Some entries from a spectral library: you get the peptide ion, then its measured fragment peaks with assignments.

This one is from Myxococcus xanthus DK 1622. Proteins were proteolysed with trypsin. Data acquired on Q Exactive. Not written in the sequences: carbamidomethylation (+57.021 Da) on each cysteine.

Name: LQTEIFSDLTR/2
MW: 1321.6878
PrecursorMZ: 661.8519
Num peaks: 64
101.072 4 Q immonium
110.072 4
120.081 9 F immonium
129.102 13
131.118 60
136.076 7
157.134 5
175.119 21 y1
185.092 3
185.128 3
187.071 8
197.129 4 int(LT-H2O)
203.103 3 int(TE-CO)
208.097 11
212.103 7 int(QT-H2O)
213.087 6 int(TE-H2O)
214.155 5 a2
215.139 3 int(LT)
217.134 3
225.124 30 b2-NH3
230.113 8 int(QT)
231.098 11 int(TE)
242.150 64 b2
258.109 23
259.141 3 y2-NH3
276.167 5 y2
292.131 3
324.119 4
325.187 7 b3-H2O
326.170 7 b3-NH3
341.147 3 int(QTE-H2O)
342.131 3
343.198 12 b3
344.180 5 int(TEI)
359.157 3 int(QTE)
389.251 22 y3
409.210 3
427.220 3
437.203 6
450.213 9
454.230 6 b4-H2O
455.216 4 b4-NH3
472.240 5 b4
504.279 6 y4
532.274 3 y9-H2O++
549.285 7
587.301 7
588.313 3
591.310 22 y5
596.303 7 y10-H2O++
733.402 16
733.887 3
734.383 5
738.378 56 y6
851.463 35 y7
896.465 12
953.488 36
962.496 3 y8-H2O
980.505 25 y8
1037.529 4
1063.545 3 y9-H2O
1066.573 4
1081.553 100 y9
1192.585 8 y10-NH3
Confidence: confident, 99%

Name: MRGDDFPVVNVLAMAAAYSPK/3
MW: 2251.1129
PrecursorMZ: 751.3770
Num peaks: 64
169.097 8
169.134 10
175.119 15
183.149 15
186.124 21
197.129 10
214.119 31 int(AAA)
217.134 23
229.116 6
242.077 6
244.166 30 y2
245.128 38
246.156 12
312.156 7
316.202 7
326.171 11
331.197 31 y3
344.197 21 int(FPV)
410.176 27 b7++
410.239 7 int(PVVN)
459.224 73 int(DFPV)
459.710 13 b8++
463.769 12
488.284 8
494.263 10 y4
509.244 11 b9++
529.203 6
544.313 10
565.299 11 y5
566.264 18 b10++
572.308 43
575.225 14 b5
599.390 8
601.369 16
615.801 21 b11++
628.272 13
636.337 19 y6
643.345 32
707.372 22 y7
709.331 6
716.395 22
722.293 40 b6
727.341 23
788.427 15
829.475 10
838.413 28 y8
840.425 30
859.503 100
890.415 10 a8
909.450 40 y9
918.413 52 b8
926.531 89
930.542 38
953.510 12
989.482 6 a9
1017.482 17 b9
1022.534 34 y10
1043.625 16
1131.527 28 b10
1158.654 26
1194.587 10
1230.590 11 b11
1235.642 9 y12
1257.719 13
Confidence: confident, 99%

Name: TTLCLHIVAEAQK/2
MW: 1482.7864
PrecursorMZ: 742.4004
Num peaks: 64
110.072 35 H immonium
115.087 6
120.081 24
129.103 61 y1-H2O
130.086 32 y1-NH3
136.076 21
143.118 21
147.113 38 y1
155.081 6
158.093 8
159.092 6
171.113 15
171.150 30
175.106 6 a2
175.120 33
185.092 8 b2-H2O
199.145 20
203.103 14 b2
215.140 6
240.135 7
251.151 6
256.165 37
257.162 15 y2-H2O
258.146 16 y2-NH3
260.198 7
270.181 6
274.213 18
275.173 8 y2
284.196 7 int(IVA)
298.177 8 b3-H2O
312.167 14
329.194 7
341.256 17
346.209 9 y3
347.204 8
369.251 7
385.210 6
437.701 7
546.288 8 y5
584.815 6 y10++
641.354 20 y11++
645.356 21 y6
726.363 19 b6
733.400 27 p-H2O++
733.890 22 p-NH3++
758.443 17 y7
839.443 15 b7
841.385 7
874.391 100
895.498 27 y8
898.494 6
899.161 8
912.426 18
985.414 5
1003.434 33
1008.575 8 y9
1009.557 8 b9
1049.499 6
1116.510 31
1138.598 14 b10
1168.615 9 y10
1209.644 6 b11
1281.708 6 y11
1286.623 22
Confidence: confident, 99%

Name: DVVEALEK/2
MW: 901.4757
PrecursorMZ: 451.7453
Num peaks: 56
66.529 14
70.066 7
72.078 1
72.082 34 V immonium
72.086 1
84.045 3 E-H2O immonium
84.081 6 K-NH3 immonium
86.097 63 L/I immonium
88.040 3 a1
90.056 3
100.113 1
102.056 3 E immonium
120.081 3
127.087 7
129.103 10 y1-H2O
130.086 3 y1-NH3
136.075 3
142.087 6
147.113 9 y1
155.118 1
169.097 5
171.149 2
173.093 4 int(EA-CO)
175.119 6
185.129 3 int(AL)
185.165 2
187.108 100 a2
199.181 28
201.088 1 int(EA)
201.123 5 int(VE-CO)
209.128 1
215.103 20 b2
215.138 3 int(LE-CO)
227.175 4
229.118 6 int(VE)
240.134 1
243.134 2 int(LE)
258.146 5 y2-H2O
262.150 1
275.171 6
276.154 9 y2
300.156 12 int(VEA)
314.170 4 b3
385.243 1
389.241 5 y3
390.196 1
413.239 1 int(VEAL)
460.276 10 y4
503.282 1
542.281 1
571.308 1 y5-H2O
574.318 1
589.320 12 y5
675.369 15
679.373 1
688.388 23 y6
Confidence: confident, 99%